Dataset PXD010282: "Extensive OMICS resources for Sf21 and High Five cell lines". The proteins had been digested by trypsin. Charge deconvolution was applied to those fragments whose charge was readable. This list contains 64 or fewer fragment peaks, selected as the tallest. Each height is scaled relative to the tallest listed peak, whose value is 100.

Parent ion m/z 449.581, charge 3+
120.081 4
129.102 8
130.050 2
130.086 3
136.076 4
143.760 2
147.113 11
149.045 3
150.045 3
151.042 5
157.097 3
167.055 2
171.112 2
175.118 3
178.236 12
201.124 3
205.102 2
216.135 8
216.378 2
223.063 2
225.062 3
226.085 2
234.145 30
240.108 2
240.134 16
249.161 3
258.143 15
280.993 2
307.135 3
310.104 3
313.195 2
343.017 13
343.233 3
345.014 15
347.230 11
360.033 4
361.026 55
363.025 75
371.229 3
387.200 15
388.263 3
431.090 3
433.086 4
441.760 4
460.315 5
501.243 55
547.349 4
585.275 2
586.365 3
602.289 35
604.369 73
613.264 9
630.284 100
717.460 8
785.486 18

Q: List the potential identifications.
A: RTENELGSLISK
Reliability: high, 99%

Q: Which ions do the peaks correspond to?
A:
129.102	y1-H2O
130.086	y1-NH3
147.113	y1
171.112	internal LG
201.124	internal SL
216.135	y2-H2O
234.145	y2
240.134	internal LGS-H2O
258.143	internal LGS
307.135	b5-NH3(2+)
347.230	y3
371.229	internal LGSL
387.200	b3
460.315	y4
501.243	b4
547.349	y5
586.365	y6-H2O
602.289	a5
604.369	y6
613.264	b5-NH3
630.284	b5
717.460	y7

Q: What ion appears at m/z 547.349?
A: Peak m/z 547.349 -> y5: the last 5 residues (SLISK), charge 1+.

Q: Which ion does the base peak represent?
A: m/z 630.284 represents b5, namely the first 5 residues (RTENE), charge 1+.

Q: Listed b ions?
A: b3, b4 and b5.